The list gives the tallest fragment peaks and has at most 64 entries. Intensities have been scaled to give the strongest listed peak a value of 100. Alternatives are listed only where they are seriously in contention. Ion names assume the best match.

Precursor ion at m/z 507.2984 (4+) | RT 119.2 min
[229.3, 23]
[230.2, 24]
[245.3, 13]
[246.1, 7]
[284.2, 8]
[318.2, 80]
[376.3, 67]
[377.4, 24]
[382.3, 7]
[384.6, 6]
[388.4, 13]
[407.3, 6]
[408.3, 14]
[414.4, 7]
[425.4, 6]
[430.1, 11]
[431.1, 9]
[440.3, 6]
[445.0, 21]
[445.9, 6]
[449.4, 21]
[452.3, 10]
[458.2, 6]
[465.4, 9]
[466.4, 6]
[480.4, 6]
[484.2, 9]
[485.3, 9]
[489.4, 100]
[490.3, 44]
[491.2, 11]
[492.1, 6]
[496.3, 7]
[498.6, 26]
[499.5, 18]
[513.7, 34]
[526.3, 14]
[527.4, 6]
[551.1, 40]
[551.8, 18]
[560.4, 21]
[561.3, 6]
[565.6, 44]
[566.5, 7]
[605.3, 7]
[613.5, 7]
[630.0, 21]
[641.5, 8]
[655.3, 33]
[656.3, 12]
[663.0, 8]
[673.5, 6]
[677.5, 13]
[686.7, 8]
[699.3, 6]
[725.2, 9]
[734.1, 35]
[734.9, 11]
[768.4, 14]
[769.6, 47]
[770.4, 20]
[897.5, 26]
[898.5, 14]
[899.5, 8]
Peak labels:
376.3: y1+
489.4: y2+
245.3: y2++
560.4: y3+
673.5: y4+
445.0: y6++
565.6: y8++
630.0: y9++
526.3: b5+
655.3: b6+
768.4: b7+
897.5: b8+
449.4: b8++
613.5: b11++
734.1: b13++
769.6: b14++
440.3: b8-H2O++
677.5: b12++ or y10-H2O++
377.4: y1+ isotope
490.3: y2+ isotope
527.4: b5+ isotope
561.3: y3+ isotope
656.3: b6+ isotope
898.5: b8+ isotope
Suggested sequence: NVQALEIELQSQLALK[TMT6plex], probability 0.99
PTMs: a TMT 6/10/11-plex tag on K16
Calculated monoisotopic mass: 2025.1673 Da
Precursor mass error: -1.4 ppm
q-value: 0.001
Protein match: Keratin, type I cytoskeletal 10 (KRT10, P13645)
Precursor neutral mass: 2025.164 Da
Order not shown by the fragments: N1-L5, L9-Q10

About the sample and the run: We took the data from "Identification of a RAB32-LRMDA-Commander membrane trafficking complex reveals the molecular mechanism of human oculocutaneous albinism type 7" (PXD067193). Sample: Homo sapiens. Sample details: material: GFP-trap pulldown from cultured cells; treatment: GFP-trap pull-down; method: TMT 10plex, high-pH fractionated, SPS-MS3, Proteome Discoverer result file. Proteins were cut into peptides with trypsin. Fragmentation mode: CID. Fragment tolerance: 0.5 m/z.